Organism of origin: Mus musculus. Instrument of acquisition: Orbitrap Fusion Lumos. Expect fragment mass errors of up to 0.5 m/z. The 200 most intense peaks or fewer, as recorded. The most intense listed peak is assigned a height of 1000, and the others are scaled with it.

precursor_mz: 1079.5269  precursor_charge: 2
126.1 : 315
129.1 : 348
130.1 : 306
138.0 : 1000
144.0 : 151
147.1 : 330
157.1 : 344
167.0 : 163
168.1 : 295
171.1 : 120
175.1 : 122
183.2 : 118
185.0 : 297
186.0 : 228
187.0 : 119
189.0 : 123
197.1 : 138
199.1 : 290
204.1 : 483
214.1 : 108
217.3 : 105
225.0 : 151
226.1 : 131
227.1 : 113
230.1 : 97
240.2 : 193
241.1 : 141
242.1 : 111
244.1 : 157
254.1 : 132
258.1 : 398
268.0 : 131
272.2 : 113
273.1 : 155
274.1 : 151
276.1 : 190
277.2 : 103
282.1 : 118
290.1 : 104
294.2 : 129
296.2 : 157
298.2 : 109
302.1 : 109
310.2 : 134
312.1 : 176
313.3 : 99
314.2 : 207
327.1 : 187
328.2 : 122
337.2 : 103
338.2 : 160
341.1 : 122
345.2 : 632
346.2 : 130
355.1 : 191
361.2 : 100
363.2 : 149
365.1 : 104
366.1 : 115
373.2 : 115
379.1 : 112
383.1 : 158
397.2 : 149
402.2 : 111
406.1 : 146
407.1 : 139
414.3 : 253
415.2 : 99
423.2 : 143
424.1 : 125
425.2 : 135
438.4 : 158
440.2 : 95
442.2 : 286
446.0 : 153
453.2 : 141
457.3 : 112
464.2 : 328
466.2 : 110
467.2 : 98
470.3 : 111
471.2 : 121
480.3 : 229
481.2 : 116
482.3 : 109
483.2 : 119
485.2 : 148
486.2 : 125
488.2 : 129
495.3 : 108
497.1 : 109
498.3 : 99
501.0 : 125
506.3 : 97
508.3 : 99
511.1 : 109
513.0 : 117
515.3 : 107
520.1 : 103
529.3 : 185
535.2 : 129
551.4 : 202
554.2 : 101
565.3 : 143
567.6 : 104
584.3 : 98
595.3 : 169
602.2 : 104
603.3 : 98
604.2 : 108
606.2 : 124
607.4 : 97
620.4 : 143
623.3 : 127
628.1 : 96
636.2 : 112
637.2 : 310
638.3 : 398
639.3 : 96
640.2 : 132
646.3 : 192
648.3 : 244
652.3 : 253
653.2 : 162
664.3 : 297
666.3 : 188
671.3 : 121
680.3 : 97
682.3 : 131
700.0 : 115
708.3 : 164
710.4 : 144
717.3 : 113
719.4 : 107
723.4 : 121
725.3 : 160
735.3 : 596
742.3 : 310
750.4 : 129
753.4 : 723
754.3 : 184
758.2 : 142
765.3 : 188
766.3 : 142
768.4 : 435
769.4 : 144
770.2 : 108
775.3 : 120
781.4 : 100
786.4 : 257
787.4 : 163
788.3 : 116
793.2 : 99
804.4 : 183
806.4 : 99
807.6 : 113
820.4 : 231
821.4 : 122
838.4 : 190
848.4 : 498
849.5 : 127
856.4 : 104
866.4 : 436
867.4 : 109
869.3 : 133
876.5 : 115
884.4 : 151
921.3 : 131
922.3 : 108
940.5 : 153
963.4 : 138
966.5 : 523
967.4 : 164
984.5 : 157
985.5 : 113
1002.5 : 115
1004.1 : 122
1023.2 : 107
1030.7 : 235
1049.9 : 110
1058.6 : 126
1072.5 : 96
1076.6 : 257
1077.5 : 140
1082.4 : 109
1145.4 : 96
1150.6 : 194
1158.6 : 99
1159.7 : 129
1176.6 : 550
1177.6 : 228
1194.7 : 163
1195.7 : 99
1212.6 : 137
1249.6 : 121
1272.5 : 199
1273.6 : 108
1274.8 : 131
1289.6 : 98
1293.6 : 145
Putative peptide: ALEQSHSLPLPTPSSTS(ph)PTK
Confidence: probable
Next best: -
PTMs: phosphorylation on S17
Molecular formula: C90H149N24O35P
Calculated monoisotopic mass: 2157.0355 Da
Bond coverage: 13 of 19
Organism: Mus musculus
Stretches of unproven order: A1-L2, P13-S17, P18-T19
Fragment assignments: 129.1 y1-H2O, 147.1 y1, 157.1 a2, 185.0 b2, 296.2 b3-H2O, 314.2 b3, 345.2 y3, 414.3 y4-H3PO4 or a4, 442.2 b4, 515.3 y5-H3PO4, 529.3 b5, 638.3 a6 or b12++, 648.3 b6-H2O, 666.3 b6, 725.3 a7, 735.3 b7-H2O, 753.4 b7, 754.3 b7 isotope, 786.4 y8-H3PO4, 838.4 a8, 848.4 b8-H2O, 866.4 b8, 867.4 b8 isotope, 884.4 y8, 963.4 b9, 984.5 y10-H3PO4, 985.5 y9, 1058.6 b10-H2O, 1076.6 b10, 1077.5 b10 isotope, 1082.4 y10